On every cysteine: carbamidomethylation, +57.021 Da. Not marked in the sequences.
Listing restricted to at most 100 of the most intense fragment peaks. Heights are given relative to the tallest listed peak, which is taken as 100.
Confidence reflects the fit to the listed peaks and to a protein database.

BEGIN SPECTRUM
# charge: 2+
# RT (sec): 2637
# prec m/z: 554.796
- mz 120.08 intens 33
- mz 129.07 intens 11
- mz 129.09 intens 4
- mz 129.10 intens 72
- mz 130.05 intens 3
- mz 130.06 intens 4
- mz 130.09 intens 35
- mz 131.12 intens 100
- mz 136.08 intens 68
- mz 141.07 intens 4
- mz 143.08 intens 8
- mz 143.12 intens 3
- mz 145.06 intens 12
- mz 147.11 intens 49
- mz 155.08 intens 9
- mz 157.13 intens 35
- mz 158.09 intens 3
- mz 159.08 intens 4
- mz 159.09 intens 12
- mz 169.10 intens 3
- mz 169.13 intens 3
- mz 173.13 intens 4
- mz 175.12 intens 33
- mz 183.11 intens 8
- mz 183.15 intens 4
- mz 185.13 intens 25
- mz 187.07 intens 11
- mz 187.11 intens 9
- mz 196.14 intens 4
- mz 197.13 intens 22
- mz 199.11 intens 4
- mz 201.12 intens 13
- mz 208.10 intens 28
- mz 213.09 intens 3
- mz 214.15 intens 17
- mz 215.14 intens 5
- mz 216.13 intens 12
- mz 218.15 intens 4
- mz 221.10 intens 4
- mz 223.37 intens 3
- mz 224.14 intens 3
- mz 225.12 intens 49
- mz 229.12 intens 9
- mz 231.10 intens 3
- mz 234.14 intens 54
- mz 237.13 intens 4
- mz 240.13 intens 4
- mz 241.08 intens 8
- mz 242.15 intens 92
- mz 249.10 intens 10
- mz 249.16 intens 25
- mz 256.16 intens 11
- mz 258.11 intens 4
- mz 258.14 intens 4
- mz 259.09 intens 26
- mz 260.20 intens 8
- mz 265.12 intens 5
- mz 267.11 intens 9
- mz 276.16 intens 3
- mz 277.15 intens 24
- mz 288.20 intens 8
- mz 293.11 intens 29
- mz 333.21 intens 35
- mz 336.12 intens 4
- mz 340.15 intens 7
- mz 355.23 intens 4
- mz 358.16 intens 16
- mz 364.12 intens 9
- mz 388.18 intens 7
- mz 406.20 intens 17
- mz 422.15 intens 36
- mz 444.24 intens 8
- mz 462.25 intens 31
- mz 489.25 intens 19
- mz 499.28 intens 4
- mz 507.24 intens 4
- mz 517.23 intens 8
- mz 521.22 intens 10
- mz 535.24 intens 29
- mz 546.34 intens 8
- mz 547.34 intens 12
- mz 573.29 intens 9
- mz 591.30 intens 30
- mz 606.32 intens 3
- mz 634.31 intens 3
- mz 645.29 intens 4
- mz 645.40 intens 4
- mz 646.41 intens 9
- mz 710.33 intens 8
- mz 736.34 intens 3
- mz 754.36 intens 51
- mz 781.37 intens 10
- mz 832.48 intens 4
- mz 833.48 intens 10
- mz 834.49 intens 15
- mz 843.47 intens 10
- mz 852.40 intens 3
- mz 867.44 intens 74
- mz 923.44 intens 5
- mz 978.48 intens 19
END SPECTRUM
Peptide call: LQLYEEVSK
Confidence: 0.99
Modified residues: none
Elemental formula: C50H81N11O17
Share of listed intensity explained: 62%
Backbone bonds with an ion: 7 of 8
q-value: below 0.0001
Order not fixed by the main ion series: L1-Q2
Fragment matches: {"129.10": "y1-H2O", "130.09": "y1-NH3", "136.08": "immonium Y", "147.11": "y1", "169.10": "VS-H2O internal", "187.11": "VS internal", "201.12": "EV-CO internal", "214.15": "a2", "216.13": "y2-H2O", "224.14": "b2-H2O", "225.12": "b2-NH3", "229.12": "EV internal", "231.10": "EE-CO internal", "234.14": "y2", "241.08": "EE-H2O internal", "242.15": "b2", "249.16": "LY-CO internal", "259.09": "EE internal", "265.12": "YE-CO internal", "277.15": "LY internal", "293.11": "YE internal", "333.21": "y3", "340.15": "EEV-H2O internal", "355.23": "b3", "358.16": "EEV internal", "388.18": "LYE-H2O internal", "406.20": "LYE internal", "422.15": "YEE internal", "444.24": "y4-H2O", "462.25": "y4", "489.25": "y8-H2O^2", "521.22": "YEEV internal", "535.24": "LYEE internal", "573.29": "y5-H2O", "591.30": "y5", "736.34": "y6-H2O", "754.36": "y6", "867.44": "y7", "978.48": "y8-NH3"}

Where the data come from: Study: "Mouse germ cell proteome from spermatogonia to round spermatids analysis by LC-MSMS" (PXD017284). Species: Mus musculus. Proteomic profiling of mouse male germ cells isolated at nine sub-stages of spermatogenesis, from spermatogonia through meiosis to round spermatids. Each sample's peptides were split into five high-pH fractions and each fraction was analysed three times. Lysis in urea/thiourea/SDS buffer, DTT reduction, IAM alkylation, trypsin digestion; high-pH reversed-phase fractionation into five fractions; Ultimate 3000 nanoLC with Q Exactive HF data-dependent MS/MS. Sample details: material: male germ cells; fraction: fraction 1. Proteolytic enzyme: trypsin. Which instrument and fragmentation? Q Exactive HF and HCD.